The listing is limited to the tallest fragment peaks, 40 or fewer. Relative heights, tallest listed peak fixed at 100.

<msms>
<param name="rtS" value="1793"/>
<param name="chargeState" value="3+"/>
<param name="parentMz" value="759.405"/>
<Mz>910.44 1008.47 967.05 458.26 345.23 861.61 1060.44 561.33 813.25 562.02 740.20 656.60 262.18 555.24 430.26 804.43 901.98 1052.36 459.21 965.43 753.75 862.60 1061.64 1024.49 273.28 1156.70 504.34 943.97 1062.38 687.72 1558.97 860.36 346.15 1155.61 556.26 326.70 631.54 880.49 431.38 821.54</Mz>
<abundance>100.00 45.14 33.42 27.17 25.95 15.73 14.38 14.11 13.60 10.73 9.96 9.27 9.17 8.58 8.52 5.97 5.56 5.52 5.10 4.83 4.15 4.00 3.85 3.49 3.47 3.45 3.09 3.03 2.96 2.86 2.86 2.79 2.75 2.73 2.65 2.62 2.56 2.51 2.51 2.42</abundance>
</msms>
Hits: {"[TMT6plex]-DLPPPPPPDRPYSVGAESR": "90%"}
Chemical formula: C99[13C]4H159N26[15N]O31; Theoretical neutral mass: 2275.1800 Da; Intensity explained: 69%; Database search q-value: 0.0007; Taxon: Homo sapiens; Measured neutral mass: 2275.193 Da
Assigned peaks: y17^2 = 910.44, b17^2 = 1008.47, b2 = 458.26, b1 = 345.23, y16^2 = 861.61, y10^2 = 561.33, y15^2 = 813.25, b10^2 = 656.60, y2 = 262.18, b3 = 555.24, a2 = 430.26, b2 isotope = 459.21, y9 = 965.43, b16^2 = 943.97, b9 = 1155.61, b3 isotope = 556.26, b4^2 = 326.70

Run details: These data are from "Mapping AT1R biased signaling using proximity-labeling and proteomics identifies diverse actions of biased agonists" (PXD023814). The sample was taken from Homo sapiens. The study maps proteins near the angiotensin II type 1 receptor (AT1R) after stimulation with six ligands of different bias (full agonist, partial agonist, G protein-biased and beta-arrestin-biased agonists) at 90 s, 10 min and 60 min, using APEX peroxidase proximity labeling in receptor-overexpressing cells. Biotinylated proteins were enriched and quantified by multiplexed TMT proteomics, with four independent experiments per time point. Experimental condition: material: cells (streptavidin-enriched proximity-labeled proteins); genotype: doxycycline-inducible AT1R-APEX overexpression; extract: biotin-streptavidin enrichment; method: TMT multiplexed labeling, Orbitrap. Proteins were digested with trypsin. How were the ions fragmented? By CID. MS2 resolution: low (0.5 m/z tolerance).